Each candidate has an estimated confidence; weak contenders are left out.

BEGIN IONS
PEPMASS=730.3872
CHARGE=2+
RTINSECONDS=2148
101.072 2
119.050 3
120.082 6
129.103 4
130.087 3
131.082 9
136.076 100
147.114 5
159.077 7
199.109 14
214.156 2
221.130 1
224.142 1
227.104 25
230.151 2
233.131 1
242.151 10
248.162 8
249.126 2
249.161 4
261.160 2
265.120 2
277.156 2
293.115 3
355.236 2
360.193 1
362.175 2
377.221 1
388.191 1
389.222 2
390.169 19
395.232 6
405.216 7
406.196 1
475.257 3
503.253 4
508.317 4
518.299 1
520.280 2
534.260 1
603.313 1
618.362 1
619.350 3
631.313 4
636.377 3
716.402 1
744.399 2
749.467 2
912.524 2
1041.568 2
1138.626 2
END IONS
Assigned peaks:
y1 147.114
y2 248.162
y3 395.232
y4 508.317
y5 636.377
y6 749.467
y7 912.524
y8 1041.568
y9 1138.626
b2 159.077
y1-H2O 129.103
y1-NH3 130.087
y2-H2O 230.151
y3-H2O 377.221
y5-H2O 618.362
y5-NH3 619.350
a2 131.082
internal-PE-CO 199.109
internal-IQ-CO 214.156
internal-FT-CO 221.130
internal-PE 227.104
internal-IQ 242.151
internal-FT 249.126
internal-YI-CO 249.161
internal-LF 261.160
internal-EY-CO 265.120
internal-YI 277.156
internal-EY 293.115
internal-IQL 355.236
internal-QLF 389.222
internal-YPE 390.169
internal-YIQ 405.216
internal-PEYI 503.253
internal-YIQL 518.299
internal-EYIQ 534.260
internal-PEYIQ 631.313
internal-PEYIQL 744.399
immonium Q 101.072
immonium F 120.082
immonium Y 136.076
Peptide candidates:
  SAYPEYIQLFTK: 0.99
Calculated monoisotopic mass: 1458.7395 Da | Explained intensity: 94% | Bonds covered: 10 of 11 | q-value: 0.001 | Protein: Myoglobin (CSKR_112293, Q8T6J8) | Location: 39-50 | Species: Clonorchis sinensis | Observed mass: 1458.760 Da | Termini: one end was not made by the enzyme

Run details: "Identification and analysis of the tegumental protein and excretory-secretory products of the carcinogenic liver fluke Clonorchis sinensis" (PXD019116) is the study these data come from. Species in the dataset: Rattus norvegicus and Clonorchis sinensis. Proteome characterisation of adult Clonorchis sinensis liver flukes, a carcinogenic parasite, to find excretory-secretory products, tegument proteins and outer surface proteins. Three fractions were each analysed once: 6-h culture supernatant, sequentially extracted tegument, and surface-biotinylated proteins purified by streptavidin. Experimental condition: time: adult stage. Digest: trypsin. Data were collected on LTQ Orbitrap Elite.